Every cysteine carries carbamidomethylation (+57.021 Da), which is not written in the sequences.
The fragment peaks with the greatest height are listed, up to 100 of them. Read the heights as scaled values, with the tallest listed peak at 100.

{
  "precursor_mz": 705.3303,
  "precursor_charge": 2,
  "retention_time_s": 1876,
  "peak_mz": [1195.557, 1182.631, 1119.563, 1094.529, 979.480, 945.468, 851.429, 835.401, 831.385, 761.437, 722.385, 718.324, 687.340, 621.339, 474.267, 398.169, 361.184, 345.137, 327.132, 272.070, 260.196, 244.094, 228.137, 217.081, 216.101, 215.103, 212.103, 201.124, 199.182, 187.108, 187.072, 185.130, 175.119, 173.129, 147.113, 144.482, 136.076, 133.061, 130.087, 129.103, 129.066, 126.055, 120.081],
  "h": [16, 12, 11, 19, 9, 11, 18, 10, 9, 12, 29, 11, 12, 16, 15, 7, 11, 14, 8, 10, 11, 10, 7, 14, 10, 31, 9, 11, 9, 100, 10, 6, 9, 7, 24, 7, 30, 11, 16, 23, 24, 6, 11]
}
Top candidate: DVTDQETFNNVK
Confidence in the match: high, 99%
PTMs: none
Error: -0.7 ppm
Bond coverage: 8 of 11
Observed mass: 1408.646 Da
Cleavage: one end was not made by the enzyme
Stretches of unproven order: D1-V2, N9-V11
Interpreted peaks: imm(F) at 120.081, y1-H2O at 129.103, y1-NH3 at 130.087, y1 at 147.113, int VT-CO at 173.129, a2 at 187.108, int VT at 201.124, b2 at 215.103, int TD at 217.081, int DQ at 244.094, y4 at 474.267, y5 at 621.339, y6 at 722.385, y7 at 851.429, y8 at 979.480, y9 at 1094.529, y10 at 1195.557

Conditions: Digestion: trypsin. The instrument in this experiment was LTQ Orbitrap; ions were fragmented by HCD.